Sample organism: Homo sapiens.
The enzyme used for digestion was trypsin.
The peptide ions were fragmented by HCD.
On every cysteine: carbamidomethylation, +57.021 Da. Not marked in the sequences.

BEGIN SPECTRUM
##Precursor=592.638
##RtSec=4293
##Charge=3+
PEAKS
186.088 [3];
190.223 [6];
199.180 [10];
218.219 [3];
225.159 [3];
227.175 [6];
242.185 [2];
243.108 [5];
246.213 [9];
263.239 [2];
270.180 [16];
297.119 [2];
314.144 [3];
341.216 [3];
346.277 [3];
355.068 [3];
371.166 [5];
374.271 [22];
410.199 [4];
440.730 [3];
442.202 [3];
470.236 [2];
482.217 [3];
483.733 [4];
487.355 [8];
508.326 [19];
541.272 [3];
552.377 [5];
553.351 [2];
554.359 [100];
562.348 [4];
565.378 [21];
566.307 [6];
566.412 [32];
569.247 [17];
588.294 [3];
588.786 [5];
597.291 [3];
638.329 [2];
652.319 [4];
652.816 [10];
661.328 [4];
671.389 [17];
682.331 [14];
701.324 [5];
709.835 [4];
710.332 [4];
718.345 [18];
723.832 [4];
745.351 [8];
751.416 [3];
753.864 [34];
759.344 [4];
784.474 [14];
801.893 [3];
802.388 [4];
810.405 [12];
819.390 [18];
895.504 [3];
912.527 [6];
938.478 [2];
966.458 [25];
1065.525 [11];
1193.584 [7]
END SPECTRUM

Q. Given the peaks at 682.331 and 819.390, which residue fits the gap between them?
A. The match is histidine (H): gap 137.059, residue mass 137.059.

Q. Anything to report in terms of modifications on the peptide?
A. Yes; carbamylation on the N-terminus.

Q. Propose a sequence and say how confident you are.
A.
1. [Carbamyl]-LLANQQVFHISCFR [99%]

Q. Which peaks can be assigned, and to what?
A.
m/z 753.864: y12 2+
m/z 966.458: y7
m/z 718.345: y11 2+
m/z 819.390: y6
m/z 569.247: y4
m/z 270.180: b2
m/z 682.331: y5
m/z 810.405: y13 2+
m/z 1065.525: y8
m/z 652.816: y10-NH3 2+
m/z 745.351: y12-NH3 2+
m/z 1193.584: y9
m/z 588.786: y9-NH3 2+
m/z 371.166: internal NQQ
m/z 710.332: y11-NH3 2+ iso1
m/z 410.199: y6 2+
m/z 709.835: y11-NH3 2+
m/z 652.319: y10-H2O 2+
m/z 483.733: y7 2+
m/z 661.328: y10 2+
m/z 802.388: y13-NH3 2+ iso1
m/z 314.144: internal ANQ
m/z 801.893: y13-NH3 2+
m/z 597.291: y9 2+
m/z 482.217: y3
m/z 341.216: b3
m/z 442.202: internal ANQQ
m/z 588.294: y9-H2O 2+
m/z 470.236: internal NQQV
m/z 242.185: a2

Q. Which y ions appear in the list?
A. y3, y4, y5, y6, y7, y8, y9, y10, y11, y12 and y13.